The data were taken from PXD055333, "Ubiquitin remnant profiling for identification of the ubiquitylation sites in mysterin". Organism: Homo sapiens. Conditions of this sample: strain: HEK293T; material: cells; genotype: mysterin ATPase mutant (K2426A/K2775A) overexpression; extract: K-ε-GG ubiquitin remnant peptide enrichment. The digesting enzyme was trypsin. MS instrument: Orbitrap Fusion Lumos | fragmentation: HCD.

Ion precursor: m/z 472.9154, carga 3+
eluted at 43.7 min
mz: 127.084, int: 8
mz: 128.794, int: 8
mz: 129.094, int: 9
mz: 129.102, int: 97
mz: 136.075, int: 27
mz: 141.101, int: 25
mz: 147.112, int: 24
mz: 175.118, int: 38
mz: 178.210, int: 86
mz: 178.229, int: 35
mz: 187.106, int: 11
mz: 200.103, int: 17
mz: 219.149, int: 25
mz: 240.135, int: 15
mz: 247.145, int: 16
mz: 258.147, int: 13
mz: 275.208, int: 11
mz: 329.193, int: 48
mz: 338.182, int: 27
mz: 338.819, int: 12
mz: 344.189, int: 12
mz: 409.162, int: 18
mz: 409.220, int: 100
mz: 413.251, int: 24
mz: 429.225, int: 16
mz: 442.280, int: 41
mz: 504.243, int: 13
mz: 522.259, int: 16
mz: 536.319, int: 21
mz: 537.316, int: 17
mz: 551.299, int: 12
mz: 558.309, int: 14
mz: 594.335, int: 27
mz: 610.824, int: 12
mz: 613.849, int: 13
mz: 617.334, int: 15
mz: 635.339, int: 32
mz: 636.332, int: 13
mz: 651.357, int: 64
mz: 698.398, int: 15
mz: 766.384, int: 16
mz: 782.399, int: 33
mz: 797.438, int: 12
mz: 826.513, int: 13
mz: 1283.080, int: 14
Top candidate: KEYTLMK(+114.04)AYR
Estimated probability: 99%
Elemental formula: C63H101N17O18S
Calculated monoisotopic mass: 1415.7231 Da
Error: +0.9 ppm
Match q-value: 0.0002
Observed mass: 1415.724 Da
Residues whose order the peaks leave open: K1-E2, Y3-T4
Marked peaks: y_1+ 175.12, y_2+ 338.18, y_3+ 409.22, y_4+ 651.36, y_5+ 782.40, b_2+ 258.15, b_4+ 522.26, b_5+ 635.34, b_6+ 766.38, b_2-H2O+ 240.14, b_4-H2O+ 504.24, b_5-H2O+ 617.33, internal-LMK(+114.04)A 558.31, Imm-Y 136.08